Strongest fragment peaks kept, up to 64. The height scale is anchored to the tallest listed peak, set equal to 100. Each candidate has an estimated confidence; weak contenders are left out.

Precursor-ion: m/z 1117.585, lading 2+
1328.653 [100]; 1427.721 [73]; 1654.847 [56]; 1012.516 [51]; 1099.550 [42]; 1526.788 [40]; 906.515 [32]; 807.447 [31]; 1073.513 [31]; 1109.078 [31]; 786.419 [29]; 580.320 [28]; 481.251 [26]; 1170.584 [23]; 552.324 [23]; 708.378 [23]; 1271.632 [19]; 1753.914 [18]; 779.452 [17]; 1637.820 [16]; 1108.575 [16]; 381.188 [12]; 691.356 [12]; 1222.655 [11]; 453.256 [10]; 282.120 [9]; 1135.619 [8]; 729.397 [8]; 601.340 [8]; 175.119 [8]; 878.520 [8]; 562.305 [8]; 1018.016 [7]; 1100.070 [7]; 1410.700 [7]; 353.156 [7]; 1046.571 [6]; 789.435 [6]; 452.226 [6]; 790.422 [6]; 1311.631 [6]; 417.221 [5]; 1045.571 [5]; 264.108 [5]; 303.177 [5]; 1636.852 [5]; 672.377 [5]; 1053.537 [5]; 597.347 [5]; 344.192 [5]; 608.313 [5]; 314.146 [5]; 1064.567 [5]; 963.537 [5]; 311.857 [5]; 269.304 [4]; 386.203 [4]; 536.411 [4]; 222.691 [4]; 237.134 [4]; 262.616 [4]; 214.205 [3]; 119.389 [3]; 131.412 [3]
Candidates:
1. KAGSHVQVVGTASPEGGAALNQR (high, 99%)
Mods: none | Calculated monoisotopic mass: 2233.1563 Da | Intensity explained: 90% | Bonds covered: 19 of 22 | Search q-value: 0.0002 | Cleavage: one end was not made by the enzyme | Order taken from the database: G3-S4, P14-E15, A19-L20
Explained peaks: {"1328.653": "y14", "1427.721": "y15", "1654.847": "y17", "1012.516": "y10", "1099.550": "y11", "1526.788": "y16", "906.515": "b9", "807.447": "b8", "1109.078": "prec-NH3++", "786.419": "y8", "580.320": "b6", "481.251": "b5", "1170.584": "y12", "552.324": "a6", "708.378": "b7", "1271.632": "y13", "1753.914": "y18", "779.452": "a8", "1637.820": "y17-NH3", "1108.575": "prec-H2O++", "381.188": "int. GSHV", "691.356": "b7-NH3", "1222.655": "b13", "453.256": "a5", "282.120": "int. GSH", "1135.619": "b12", "729.397": "y7", "601.340": "y5", "175.119": "y1", "878.520": "a9", "562.305": "b6-H2O", "1018.016": "y21++", "1410.700": "y15-NH3", "353.156": "int. AGSH", "1046.571": "b11-H2O", "789.435": "b8-H2O", "452.226": "int. SHVQ", "790.422": "b8-NH3", "1311.631": "y14-NH3", "417.221": "y3", "264.108": "int. GSH-H2O", "303.177": "y2", "672.377": "y6", "1053.537": "y22++", "344.192": "b4", "963.537": "b10", "237.134": "int. HV"}

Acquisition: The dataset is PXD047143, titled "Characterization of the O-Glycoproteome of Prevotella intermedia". Sample from Prevotella intermedia ATCC 25611 = DSM 20706. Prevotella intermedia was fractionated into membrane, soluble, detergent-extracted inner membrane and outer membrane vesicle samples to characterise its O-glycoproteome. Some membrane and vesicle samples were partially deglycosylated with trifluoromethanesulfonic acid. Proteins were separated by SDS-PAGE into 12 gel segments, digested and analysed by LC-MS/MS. Conditions of this sample: strain: ATCC 25611. The enzyme used for digestion was trypsin. The instrument was Orbitrap Fusion Lumos.